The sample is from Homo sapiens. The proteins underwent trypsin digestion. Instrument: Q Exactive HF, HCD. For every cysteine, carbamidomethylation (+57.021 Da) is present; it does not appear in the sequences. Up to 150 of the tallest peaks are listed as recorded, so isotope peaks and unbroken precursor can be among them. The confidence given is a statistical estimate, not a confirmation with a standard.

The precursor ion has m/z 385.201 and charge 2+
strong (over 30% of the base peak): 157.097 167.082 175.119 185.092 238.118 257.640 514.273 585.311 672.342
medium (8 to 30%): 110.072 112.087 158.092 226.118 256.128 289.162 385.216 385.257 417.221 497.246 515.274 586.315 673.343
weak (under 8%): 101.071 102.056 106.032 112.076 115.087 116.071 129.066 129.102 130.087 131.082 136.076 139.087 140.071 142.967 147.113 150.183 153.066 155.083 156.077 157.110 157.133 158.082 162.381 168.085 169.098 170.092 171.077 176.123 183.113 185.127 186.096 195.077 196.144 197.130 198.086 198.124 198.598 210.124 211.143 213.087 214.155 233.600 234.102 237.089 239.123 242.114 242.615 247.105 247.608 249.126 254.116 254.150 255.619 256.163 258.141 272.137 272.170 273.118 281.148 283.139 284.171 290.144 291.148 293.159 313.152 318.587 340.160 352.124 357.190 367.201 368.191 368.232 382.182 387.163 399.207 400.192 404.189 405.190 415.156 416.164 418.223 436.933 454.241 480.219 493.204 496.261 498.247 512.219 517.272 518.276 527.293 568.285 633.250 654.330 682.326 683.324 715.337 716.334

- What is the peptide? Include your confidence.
  PSAPQGGR
Estimated probability: 0.99

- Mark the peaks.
  175.119 y1, 289.162 y3, 417.221 y4, 514.273 y5, 257.640 y5²⁺, 585.311 y6, 293.159 y6²⁺, 672.342 y7, 185.092 b2, 256.128 b3, 157.110 y1-H2O, 158.092 y1-NH3, 272.137 y3-NH3, 399.207 y4-H2O, 400.192 y4-NH3, 497.246 y5-NH3, 249.126 y5-NH3²⁺, 568.285 y6-NH3, 654.330 y7-H2O, 167.082 b2-H2O, 238.118 b3-H2O, 157.097 a2, 169.098 internal AP, 198.124 internal PQ-CO, 226.118 internal PQ, 283.139 internal PQG, 340.160 internal PQGG, 101.071 imm Q, 112.087 imm R-NH3, 168.085 b2-H2O isotope, 176.123 y1 isotope, 186.096 b2 isotope, 239.123 b3-H2O isotope, 258.141 y5²⁺ isotope, 418.223 y4 isotope, 498.247 y5-NH3 isotope, 515.274 y5 isotope, 586.315 y6 isotope, 673.343 y7 isotope

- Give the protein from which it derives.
  Ras-related protein Rab-14 (RAB14, P61106), residues 194 to 201.